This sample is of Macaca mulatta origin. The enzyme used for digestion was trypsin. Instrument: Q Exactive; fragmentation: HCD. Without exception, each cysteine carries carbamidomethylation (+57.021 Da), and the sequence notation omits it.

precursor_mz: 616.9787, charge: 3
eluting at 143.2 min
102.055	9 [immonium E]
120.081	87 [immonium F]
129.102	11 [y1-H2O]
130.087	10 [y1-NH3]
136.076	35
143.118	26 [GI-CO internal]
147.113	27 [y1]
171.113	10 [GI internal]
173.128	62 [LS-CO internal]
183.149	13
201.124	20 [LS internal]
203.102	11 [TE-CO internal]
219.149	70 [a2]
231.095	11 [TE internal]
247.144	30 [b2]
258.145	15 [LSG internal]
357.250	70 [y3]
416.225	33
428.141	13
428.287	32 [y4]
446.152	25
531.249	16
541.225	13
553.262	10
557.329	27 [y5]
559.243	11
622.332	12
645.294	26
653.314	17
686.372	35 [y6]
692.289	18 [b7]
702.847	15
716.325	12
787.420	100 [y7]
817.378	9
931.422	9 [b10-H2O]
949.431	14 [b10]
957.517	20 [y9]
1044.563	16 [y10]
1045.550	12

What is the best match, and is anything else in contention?
VFSN[+0.9840]GADLSGITEEAPLK (90%)

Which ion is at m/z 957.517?
You are looking at y9 at m/z 957.517, which corresponds to the last 9 residues (GITEEAPLK), charge 1+.

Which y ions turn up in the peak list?
y1, y3, y4, y5, y6, y7, y9 and y10.

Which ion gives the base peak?
The identity of the m/z 787.420 peak is y7: the last 7 residues (TEEAPLK), charge 1+.

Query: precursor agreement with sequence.
Referenced to the computed m/z of 616.9790, the error is -0.5 ppm.